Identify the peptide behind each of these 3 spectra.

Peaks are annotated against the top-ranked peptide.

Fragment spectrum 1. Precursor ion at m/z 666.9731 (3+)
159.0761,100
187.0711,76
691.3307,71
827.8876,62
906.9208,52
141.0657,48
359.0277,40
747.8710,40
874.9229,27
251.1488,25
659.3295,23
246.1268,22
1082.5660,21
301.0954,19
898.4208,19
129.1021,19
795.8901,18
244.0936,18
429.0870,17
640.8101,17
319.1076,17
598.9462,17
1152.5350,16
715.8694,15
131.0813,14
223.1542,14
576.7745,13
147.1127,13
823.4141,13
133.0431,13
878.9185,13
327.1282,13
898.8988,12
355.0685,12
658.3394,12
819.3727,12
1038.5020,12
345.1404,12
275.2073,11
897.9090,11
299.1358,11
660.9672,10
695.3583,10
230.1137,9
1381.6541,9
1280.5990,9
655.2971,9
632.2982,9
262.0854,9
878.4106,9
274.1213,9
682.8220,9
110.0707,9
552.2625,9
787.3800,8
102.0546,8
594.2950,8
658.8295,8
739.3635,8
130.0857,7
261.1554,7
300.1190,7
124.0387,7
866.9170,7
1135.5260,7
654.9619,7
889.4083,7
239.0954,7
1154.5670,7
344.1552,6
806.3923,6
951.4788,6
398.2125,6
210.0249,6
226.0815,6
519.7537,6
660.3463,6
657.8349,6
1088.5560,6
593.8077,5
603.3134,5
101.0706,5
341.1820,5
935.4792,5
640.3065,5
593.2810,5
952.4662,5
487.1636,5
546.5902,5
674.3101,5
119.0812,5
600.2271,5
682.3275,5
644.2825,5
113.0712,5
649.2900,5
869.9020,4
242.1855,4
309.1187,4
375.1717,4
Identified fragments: y1 = 147.11; y2 = 275.21; y5 = 695.36; y6 = 823.41; y7 = 951.48; y8 = 1038.50; y8++ = 519.75; y9 = 1152.54; y9++ = 576.77; y10 = 1280.60; y10++ = 640.81; y11 = 1381.65; y11++ = 691.33; y12++ = 747.87; y13++ = 827.89; y14++ = 878.41; y15++ = 906.92; b2 = 187.07; b3 = 244.09; b4 = 345.14; y1-H2O = 129.10; y1-NH3 = 130.09; y6-NH3 = 806.39; y9-CH4SO = 1088.56; y9-NH3 = 1135.53; y10-NH3++ = 632.30; y11-CH4SO++ = 659.33; y11-H2O++ = 682.33; y11-NH3++ = 682.82; y12-CH4SO++ = 715.87; y12-NH3++ = 739.36; y13-CH4SO++ = 795.89; y13-NH3++ = 819.37; y14-NH3++ = 869.90; y15-CH4SO++ = 874.92; y15-H2O++ = 897.91; b3-H2O = 226.08; b4-H2O = 327.13; b5-H2O = 487.16; a2 = 159.08; prec-H2O+++ = 660.97; int. TQ = 230.11; int. LK = 242.19; int. C(+57.02)I-CO = 246.13; int. TC(+57.02) = 262.09; int. C(+57.02)I = 274.12; int. GTC(+57.02)-H2O = 301.10; int. GTC(+57.02) = 319.11; int. TQN = 344.16; int. TC(+57.02)I = 375.17; imm Q = 101.07; imm E = 102.05; imm C(cam) = 133.04; y14++ iso1 = 878.92
Ranking: {"GEGTC(+57.02)ITQNSQQC(+57.02)M(+15.99)LKK": "high, 99%"}
Modified residues: carbamidomethylation on C5, carbamidomethylation on C13 and oxidation on M14
Precursor error: +0.3 ppm
Protein's organism: Homo sapiens
Observed mass: 1997.897 Da

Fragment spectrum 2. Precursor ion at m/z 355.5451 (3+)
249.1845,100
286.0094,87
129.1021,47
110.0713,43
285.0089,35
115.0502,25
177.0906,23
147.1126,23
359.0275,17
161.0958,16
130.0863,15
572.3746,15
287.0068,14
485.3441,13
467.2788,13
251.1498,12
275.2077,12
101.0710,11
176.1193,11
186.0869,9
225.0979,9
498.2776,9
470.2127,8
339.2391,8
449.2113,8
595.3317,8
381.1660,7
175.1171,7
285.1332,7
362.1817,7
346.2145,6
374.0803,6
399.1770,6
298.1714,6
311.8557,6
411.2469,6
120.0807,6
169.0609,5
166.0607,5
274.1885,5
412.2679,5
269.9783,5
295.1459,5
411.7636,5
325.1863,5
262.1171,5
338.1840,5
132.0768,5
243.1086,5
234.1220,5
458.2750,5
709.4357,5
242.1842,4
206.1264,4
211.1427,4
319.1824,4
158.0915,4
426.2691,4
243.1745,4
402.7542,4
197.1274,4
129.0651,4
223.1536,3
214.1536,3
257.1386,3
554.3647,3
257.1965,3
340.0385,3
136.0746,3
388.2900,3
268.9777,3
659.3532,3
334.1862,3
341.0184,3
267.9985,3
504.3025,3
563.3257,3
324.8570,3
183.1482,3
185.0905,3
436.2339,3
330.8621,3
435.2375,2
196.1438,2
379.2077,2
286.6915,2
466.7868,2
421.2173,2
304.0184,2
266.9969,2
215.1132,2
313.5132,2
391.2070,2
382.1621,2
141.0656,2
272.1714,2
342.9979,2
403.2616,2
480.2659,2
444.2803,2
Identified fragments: y1 = 147.11; y2 = 275.21; y3 = 388.29; y4 = 485.34; y4++ = 243.17; y5 = 572.37; y5++ = 286.69; y6 = 709.44; y7++ = 411.76; y9++ = 504.30; b2 = 115.05; b3 = 243.11; y1-H2O = 129.10; y1-NH3 = 130.09; y2-H2O = 257.20; y5-H2O = 554.36; y6-H2O++ = 346.21; y7-H2O++ = 402.75; y8-H2O++ = 466.79; y8-NH3++ = 467.28; b3-H2O = 225.10; b4-H2O = 338.18; a3 = 215.11; int. PLK = 339.24; int. QLH = 379.21; int. SPLK = 426.27; int. LHSP = 435.24; imm Q = 101.07; imm H = 110.07; y7++ iso1 = 412.27
Ranking: {"GGQLHSPLKK": "high, 99%"}
Modified residues: none
Precursor error: -0.3 ppm
Protein's organism: Homo sapiens
Observed mass: 1063.613 Da

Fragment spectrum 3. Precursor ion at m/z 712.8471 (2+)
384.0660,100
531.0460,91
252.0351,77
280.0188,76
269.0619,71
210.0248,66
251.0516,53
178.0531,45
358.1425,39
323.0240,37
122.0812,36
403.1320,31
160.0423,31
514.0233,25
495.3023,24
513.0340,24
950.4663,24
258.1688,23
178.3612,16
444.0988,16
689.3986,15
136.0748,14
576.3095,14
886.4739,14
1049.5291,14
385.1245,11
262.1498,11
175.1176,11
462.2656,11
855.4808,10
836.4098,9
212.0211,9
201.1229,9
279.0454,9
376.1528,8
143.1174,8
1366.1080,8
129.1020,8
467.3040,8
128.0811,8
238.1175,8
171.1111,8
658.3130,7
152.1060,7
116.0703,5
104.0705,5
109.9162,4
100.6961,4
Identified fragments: y1 = 175.12; y2 = 262.15; y4 = 462.27; y5 = 576.31; y6 = 689.40; y8 = 950.47; y9 = 1049.53; b3 = 376.15; y8-CH4SO = 886.47; b3-H2O = 358.14; a2 = 201.12
Ranking: {"EVM(+15.99)VNM(+15.99)LNSLSR": "fairly high, 90%"}
Modified residues: oxidation on M3 and oxidation on M6
Precursor error: -0.2 ppm
Protein's organism: Homo sapiens
Observed mass: 1423.680 Da

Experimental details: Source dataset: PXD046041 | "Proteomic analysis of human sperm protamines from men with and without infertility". The sample originates from Homo sapiens. The study assesses protamine isoforms and post-translational modifications in human sperm to find how they differ in infertile men with reduced sperm motility or low sperm count. Sperm from fertile normozoospermic men, infertile asthenozoospermic men and infertile oligoasthenoteratozoospermic men were analysed by top-down and bottom-up LC-MS. These bottom-up runs digest gel-isolated protamine bands with trypsin, chymotrypsin or elastase. Hypotonic sperm lysis, reduction/alkylation, HCl acid extraction and TCA precipitation of protamines; SDS-PAGE protamine 1/2 bands digested with trypsin, chymotrypsin or elastase; nanoLC C18 30 min gradient, Orbitrap Fusion Lumos data-dependent MS/MS. Conditions of this sample: material: sperm; extract: acid-extracted protamines, gel bands of protamine 1 and 2. Peptides were generated by digestion with trypsin. Measurements were performed with Orbitrap Fusion Lumos as the instrument.